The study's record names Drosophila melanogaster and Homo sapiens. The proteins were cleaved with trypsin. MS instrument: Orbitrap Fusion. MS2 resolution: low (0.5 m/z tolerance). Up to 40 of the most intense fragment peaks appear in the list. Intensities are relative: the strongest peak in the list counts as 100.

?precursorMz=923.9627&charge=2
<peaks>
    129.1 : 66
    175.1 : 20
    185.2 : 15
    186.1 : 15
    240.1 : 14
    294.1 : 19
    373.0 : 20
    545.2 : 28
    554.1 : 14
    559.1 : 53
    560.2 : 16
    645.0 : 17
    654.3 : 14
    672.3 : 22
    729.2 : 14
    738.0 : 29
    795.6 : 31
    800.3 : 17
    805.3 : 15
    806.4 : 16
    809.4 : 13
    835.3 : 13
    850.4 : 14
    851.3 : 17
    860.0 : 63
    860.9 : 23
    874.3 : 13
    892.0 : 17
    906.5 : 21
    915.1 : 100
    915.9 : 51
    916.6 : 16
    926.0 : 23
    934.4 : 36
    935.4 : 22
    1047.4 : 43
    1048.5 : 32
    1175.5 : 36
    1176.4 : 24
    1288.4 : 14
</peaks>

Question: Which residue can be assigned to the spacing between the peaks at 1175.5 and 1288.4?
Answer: The match is leucine or isoleucine (L/I): gap 112.9, residue mass 113.1.

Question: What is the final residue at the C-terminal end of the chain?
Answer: That is arginine (R).

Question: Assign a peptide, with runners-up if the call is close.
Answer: KEDADLQLEMEKLER, very high, 99%

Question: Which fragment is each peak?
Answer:
y1 175.1
b2-H2O 240.1
b3 373.0
y4 545.2
b5 559.1
b5 isotope 560.2
y10++ 645.0
b6-H2O 654.3
b6 672.3
y12++ 738.0
y13++ 795.6
b7 800.3
y6 805.3
y14++ 860.0
prec-H2O++ 915.1
y7 934.4
y7 isotope 935.4
y8 1047.4
y8 isotope 1048.5
y9 1175.5
y9 isotope 1176.4
y10 1288.4

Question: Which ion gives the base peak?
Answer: The ion observed at m/z 915.1 is prec-H2O++. It represents the whole peptide after loss of water.